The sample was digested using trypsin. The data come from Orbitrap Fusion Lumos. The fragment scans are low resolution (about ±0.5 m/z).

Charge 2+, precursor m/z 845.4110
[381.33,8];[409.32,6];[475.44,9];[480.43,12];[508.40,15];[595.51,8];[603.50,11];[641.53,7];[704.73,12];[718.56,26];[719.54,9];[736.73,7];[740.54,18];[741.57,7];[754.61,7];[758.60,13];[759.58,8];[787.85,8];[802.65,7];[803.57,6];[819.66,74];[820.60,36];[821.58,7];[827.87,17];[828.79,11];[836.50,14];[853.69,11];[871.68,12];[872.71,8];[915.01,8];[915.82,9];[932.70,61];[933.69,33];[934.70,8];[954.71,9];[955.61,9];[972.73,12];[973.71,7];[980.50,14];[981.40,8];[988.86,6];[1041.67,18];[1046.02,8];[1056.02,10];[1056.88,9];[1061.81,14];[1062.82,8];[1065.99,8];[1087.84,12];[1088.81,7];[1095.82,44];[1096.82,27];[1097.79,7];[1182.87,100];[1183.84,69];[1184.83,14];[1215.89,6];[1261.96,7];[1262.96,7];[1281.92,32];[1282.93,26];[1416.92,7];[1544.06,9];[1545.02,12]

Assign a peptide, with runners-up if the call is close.
GFGFVSYITDQEAQK, 99%

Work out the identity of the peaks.
b4 = 409.32, y4 = 475.44, a5 = 480.43, b5 = 508.40, b6 = 595.51, y5 = 603.50, y11(2+) = 641.53, y6 = 718.56, y6 13C = 719.54, b7-H2O = 740.54, b7 = 758.60, y7-NH3 = 802.65, y7 = 819.66, y7 13C = 820.60, parent-H2O(2+) = 836.50, b8-H2O = 853.69, b8 = 871.68, b8 13C = 872.71, y8 = 932.70, y8 13C = 933.69, b9-H2O = 954.71, b9 = 972.73, b9 13C = 973.71, b10 = 1087.84, b10 13C = 1088.81, y9 = 1095.82, y9 13C = 1096.82, y10 = 1182.87, y10 13C = 1183.84, b11 = 1215.89, y11 = 1281.92, y11 13C = 1282.93, b14 = 1544.06